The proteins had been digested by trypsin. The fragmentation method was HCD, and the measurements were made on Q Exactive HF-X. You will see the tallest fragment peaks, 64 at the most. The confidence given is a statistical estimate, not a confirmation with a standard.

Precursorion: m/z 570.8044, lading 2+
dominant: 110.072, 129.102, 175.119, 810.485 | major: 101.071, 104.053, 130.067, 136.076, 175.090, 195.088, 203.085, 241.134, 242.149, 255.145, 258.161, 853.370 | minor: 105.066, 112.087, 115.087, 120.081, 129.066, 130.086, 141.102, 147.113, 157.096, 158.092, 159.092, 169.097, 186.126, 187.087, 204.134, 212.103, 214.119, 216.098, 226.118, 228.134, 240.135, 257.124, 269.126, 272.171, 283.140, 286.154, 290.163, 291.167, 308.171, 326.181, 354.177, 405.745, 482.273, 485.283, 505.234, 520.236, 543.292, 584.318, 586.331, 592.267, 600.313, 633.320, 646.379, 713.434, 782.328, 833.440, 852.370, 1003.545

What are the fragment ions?
147.11 is y1 +K; 204.13 is y2 +G; 291.17 is y3 +S; 520.24 is y5 +ND; 633.32 is y6 +L; 833.44 is y8 +SI; 1003.55 is y10 +GL; 195.09 is b2 +HG; 308.17 is b3 +L; 129.10 is y1-H2O; 130.09 is y1-NH3; 290.16 is b3-H2O; 110.07 is imm H

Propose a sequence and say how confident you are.
1) HGLSILNDSGK [99%]

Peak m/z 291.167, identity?
Ion: y3. m/z: 291.167. Corresponds to the last 3 residues (SGK), charge 1+.